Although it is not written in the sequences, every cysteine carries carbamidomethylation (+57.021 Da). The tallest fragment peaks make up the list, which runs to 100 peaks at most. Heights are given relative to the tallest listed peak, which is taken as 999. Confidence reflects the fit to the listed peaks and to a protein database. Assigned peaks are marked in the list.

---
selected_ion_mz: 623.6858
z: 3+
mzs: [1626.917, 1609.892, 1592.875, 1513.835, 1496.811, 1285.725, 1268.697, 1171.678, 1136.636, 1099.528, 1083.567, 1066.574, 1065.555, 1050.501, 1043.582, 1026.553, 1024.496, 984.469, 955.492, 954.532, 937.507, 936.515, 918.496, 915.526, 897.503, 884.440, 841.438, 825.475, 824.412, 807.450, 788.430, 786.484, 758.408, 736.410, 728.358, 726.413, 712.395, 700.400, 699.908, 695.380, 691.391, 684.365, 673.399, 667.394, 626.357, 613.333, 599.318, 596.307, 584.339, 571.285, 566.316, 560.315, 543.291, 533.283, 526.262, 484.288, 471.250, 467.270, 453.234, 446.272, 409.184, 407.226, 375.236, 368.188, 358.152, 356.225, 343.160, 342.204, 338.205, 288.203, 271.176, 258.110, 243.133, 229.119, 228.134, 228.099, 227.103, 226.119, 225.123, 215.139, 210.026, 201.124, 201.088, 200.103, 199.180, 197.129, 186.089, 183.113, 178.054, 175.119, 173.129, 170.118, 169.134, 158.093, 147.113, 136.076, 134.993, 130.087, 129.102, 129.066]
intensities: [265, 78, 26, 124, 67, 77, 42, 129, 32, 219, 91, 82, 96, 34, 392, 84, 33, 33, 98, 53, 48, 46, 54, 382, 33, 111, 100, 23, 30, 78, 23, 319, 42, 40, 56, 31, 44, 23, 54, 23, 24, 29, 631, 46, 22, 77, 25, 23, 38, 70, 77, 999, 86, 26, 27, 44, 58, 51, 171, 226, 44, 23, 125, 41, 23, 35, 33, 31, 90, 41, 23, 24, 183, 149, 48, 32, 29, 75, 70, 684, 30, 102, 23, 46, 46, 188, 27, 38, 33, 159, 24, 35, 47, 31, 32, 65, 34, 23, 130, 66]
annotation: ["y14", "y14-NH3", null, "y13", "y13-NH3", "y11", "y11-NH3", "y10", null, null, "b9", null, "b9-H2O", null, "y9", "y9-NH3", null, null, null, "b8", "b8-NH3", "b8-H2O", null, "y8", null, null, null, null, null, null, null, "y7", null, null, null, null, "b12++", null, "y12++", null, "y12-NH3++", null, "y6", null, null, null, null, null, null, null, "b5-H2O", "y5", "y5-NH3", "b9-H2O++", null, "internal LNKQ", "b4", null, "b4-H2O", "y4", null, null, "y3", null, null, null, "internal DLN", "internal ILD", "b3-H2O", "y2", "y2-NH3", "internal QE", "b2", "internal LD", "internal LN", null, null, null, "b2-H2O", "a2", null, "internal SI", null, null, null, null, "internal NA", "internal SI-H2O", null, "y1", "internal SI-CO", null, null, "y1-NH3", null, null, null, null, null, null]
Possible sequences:
  EILDLNKQELINASIR: very high, 99%
Mods: none; Chemical formula: C81H141N23O27; Error: -0.6 ppm; Cleavages seen: 14 of 15; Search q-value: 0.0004; From protein: Acetyl-CoA carboxylase (ACC1, Q00955); Protein positions: 1244-1259; Observed mass: 1868.036 Da; Order not shown by the fragments: E1-I2

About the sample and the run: Organisms in this study: Chlamydomonas reinhardtii and Saccharomyces cerevisiae. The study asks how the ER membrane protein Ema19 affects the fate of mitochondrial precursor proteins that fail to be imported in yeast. Sample conditions: material: cell lysate; medium: full medium with 2% glucose; extract: GFP-Trap co-immunoprecipitation, on-bead tryptic digest. The proteins had been digested by trypsin. MS/MS acquired on Q Exactive HF. Processing: isotope clusters collapsed and converted to charge 1; other peaks left as measured.